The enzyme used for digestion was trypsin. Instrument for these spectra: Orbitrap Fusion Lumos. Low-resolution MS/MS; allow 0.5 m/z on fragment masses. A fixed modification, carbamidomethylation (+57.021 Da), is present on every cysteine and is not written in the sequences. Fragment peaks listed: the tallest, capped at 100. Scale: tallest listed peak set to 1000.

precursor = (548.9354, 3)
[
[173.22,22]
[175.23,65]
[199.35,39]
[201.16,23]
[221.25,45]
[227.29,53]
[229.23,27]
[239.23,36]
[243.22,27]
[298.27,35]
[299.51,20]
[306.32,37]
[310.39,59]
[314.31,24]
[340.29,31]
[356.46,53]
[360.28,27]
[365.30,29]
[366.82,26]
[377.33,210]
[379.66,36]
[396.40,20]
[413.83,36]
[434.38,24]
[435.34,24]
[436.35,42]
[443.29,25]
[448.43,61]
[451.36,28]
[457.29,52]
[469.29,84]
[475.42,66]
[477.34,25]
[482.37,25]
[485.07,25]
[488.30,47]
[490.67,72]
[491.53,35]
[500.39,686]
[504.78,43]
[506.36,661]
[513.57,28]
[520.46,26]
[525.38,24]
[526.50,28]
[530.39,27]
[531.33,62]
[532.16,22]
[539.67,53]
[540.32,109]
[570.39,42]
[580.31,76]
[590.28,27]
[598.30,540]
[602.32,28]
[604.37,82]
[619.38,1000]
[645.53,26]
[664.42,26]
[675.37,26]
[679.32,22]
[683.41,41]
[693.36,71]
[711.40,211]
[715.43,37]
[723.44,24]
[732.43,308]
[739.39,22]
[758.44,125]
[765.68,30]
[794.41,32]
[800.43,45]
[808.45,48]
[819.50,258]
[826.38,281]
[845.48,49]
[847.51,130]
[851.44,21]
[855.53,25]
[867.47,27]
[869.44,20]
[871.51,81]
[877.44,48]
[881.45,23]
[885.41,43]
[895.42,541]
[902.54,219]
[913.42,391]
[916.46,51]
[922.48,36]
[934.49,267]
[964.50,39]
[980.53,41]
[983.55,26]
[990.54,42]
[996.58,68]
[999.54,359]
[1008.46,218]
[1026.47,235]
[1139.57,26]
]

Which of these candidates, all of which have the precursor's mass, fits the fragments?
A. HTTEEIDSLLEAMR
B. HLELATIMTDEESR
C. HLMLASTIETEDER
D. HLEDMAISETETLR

Answer: A
The matched b and y ions number 25 for A, 6 for B, 6 for C and 6 for D.

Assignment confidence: high, 99%
Peaks accounted for:
ion	m/z
y1	175.23
b2	239.23
b3	340.29
y3	377.33
b8^2	457.29
b4	469.29
y4-18	488.30
y4	506.36
b5	598.30
y5	619.38
b6-18	693.36
b6	711.40
y6	732.43
y7	819.50
b7	826.38
b8-18	895.42
b8	913.42
y8	934.49
b9-18	1008.46
b9	1026.47
b10	1139.57